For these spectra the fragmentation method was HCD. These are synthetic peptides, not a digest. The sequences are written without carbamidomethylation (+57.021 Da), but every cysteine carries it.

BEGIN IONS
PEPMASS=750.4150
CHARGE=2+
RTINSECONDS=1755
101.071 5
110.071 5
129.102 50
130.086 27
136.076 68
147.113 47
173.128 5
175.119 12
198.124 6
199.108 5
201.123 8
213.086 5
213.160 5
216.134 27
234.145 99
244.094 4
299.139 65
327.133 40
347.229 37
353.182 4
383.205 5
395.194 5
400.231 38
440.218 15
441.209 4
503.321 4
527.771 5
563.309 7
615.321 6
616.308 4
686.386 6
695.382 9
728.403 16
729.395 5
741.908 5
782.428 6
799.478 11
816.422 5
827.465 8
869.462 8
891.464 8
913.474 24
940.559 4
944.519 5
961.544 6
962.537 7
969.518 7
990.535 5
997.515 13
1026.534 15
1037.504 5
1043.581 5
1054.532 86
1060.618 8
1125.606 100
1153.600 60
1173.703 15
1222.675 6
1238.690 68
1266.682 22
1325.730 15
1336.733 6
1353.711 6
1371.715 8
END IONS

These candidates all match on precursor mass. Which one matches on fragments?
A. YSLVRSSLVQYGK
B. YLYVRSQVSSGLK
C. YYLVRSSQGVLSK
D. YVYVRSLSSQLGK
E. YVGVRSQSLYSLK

C: YYLVRSSQGVLSK.

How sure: firm
Peak annotations:
m/z 101.071: Q immonium
m/z 129.102: y1-H2O
m/z 130.086: y1-NH3
m/z 136.076: Y immonium
m/z 147.113: y1
m/z 173.128: internal-LS-CO
m/z 201.123: internal-LS
m/z 213.160: internal-LV
m/z 216.134: y2-H2O
m/z 234.145: y2
m/z 299.139: a2
m/z 327.133: b2
m/z 347.229: y3
m/z 383.205: b6-NH3++
m/z 440.218: b3
m/z 503.321: y5
m/z 527.771: b9++
m/z 695.382: b5
m/z 741.908: p-NH3++
m/z 782.428: b6
m/z 869.462: b7
m/z 944.519: y9-NH3
m/z 961.544: y9
m/z 969.518: a8
m/z 997.515: b8
m/z 1026.534: a9
m/z 1037.504: b9-NH3
m/z 1043.581: y10-NH3
m/z 1054.532: b9
m/z 1060.618: y10
m/z 1125.606: a10
m/z 1153.600: b10
m/z 1173.703: y11
m/z 1238.690: a11
m/z 1266.682: b11
m/z 1325.730: a12
m/z 1353.711: b12
Further peaks fit a co-eluting peptide: ETLDQPSLTDPQR/2 at m/z 750.37, with y1 175.119, y3 400.231, y5 616.308, y7 816.422, y8 913.474